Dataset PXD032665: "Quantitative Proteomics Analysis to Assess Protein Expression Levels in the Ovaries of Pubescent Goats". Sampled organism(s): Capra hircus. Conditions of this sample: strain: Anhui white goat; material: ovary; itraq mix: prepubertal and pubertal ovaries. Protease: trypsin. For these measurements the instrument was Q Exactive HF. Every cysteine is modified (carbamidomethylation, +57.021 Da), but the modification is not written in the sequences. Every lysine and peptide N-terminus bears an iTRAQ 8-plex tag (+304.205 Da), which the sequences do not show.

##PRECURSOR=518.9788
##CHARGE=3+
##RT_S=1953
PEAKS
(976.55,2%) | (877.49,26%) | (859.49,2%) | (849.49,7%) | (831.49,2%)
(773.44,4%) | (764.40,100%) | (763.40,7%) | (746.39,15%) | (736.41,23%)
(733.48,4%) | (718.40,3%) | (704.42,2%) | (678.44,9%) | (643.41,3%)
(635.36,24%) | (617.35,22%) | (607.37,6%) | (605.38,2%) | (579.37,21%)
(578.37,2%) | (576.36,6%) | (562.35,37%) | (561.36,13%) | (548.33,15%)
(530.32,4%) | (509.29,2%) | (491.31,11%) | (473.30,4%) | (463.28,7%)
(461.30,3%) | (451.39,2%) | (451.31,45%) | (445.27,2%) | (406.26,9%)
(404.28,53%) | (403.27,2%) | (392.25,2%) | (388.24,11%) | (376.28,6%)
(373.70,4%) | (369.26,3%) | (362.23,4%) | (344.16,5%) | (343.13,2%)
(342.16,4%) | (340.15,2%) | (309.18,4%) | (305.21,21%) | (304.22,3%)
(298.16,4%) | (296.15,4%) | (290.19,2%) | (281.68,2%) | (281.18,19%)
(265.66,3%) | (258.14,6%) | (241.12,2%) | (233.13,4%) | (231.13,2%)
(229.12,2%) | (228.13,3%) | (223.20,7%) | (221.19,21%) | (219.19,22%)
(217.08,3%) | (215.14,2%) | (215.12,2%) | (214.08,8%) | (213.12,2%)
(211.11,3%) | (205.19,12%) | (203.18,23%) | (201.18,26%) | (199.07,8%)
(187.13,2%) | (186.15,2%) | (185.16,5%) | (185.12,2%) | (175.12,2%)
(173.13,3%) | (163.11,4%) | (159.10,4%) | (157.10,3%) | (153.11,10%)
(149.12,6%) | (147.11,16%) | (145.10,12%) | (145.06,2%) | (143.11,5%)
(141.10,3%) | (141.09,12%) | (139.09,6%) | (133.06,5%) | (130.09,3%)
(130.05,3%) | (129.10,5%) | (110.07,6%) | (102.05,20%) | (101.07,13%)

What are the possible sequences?
VSGSELVQK
Est. probability: 99%

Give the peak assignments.
- 101.07: immonium Q
- 102.05: immonium E
- 145.06: internal SG
- 199.07: internal SE-H2O
- 217.08: internal SE
- 228.13: internal VQ
- 290.19: y2++
- 305.21: whole tag
- 376.28: a1+
- 404.28: b1+
- 451.31: y1+
- 473.30: b2-H2O+
- 491.31: b2+
- 530.32: b3-H2O+
- 548.33: b3+
- 561.36: y2-H2O+
- 562.35: y2-NH3+
- 579.37: y2+
- 607.37: a4+
- 617.35: b4-H2O+
- 635.36: b4+
- 678.44: y3+
- 736.41: a5+
- 746.39: b5-H2O+
- 764.40: b5+
- 849.49: a6+
- 877.49: b6+
- 976.55: b7+

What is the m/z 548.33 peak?
That's b3+ at m/z 548.33, in other words the first 3 residues (VSG), charge 1+.